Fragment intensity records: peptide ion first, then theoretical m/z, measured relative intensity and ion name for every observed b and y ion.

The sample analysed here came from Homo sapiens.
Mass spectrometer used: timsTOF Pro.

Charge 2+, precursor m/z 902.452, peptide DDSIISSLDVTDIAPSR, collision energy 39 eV
peak(318.09, 92) [b3]
peak(359.20, 82) [y3]
peak(430.24, 34) [y4]
peak(431.18, 100) [b4]
peak(544.26, 46) [b5]
peak(631.29, 29) [b6]
peak(759.40, 18) [y7]
peak(858.47, 56) [y8]
peak(946.44, 34) [b9]
peak(973.49, 51) [y9]
peak(1146.55, 12) [b11]
peak(1173.61, 47) [y11]
peak(1260.64, 26) [y12]
peak(1373.73, 29) [y13]

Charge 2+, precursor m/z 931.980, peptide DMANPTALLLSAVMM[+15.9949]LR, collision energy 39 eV
peak(432.15, 86) [b4]
peak(529.21, 48) [b5]
peak(566.28, 100) [y4]
peak(665.35, 80) [y5]
peak(701.29, 62) [b7]
peak(736.38, 68) [y6]
peak(814.38, 66) [b8]
peak(823.42, 44) [y7]
peak(927.46, 97) [b9]
peak(936.50, 71) [y8]
peak(1040.54, 78) [b10]
peak(1127.58, 47) [b11]
peak(1162.67, 79) [y10]
peak(1233.71, 66) [y11]

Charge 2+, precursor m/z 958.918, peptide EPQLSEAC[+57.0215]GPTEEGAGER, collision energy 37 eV
peak(468.25, 75) [b4]
peak(618.28, 61) [y6]
peak(684.32, 100) [b6]
peak(747.33, 73) [y7]
peak(915.39, 89) [b8]
peak(972.41, 26) [b9]
peak(1002.45, 9) [y10]
peak(1170.51, 31) [b11]

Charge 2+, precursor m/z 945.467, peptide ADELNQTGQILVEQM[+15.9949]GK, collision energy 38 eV
peak(351.17, 100) [y3]
peak(429.20, 57) [b4]
peak(479.23, 50) [y4]
peak(543.24, 67) [b5]
peak(608.27, 51) [y5]
peak(772.35, 42) [b7]
peak(820.42, 44) [y7]
peak(933.51, 17) [y8]
peak(1183.60, 7) [b11]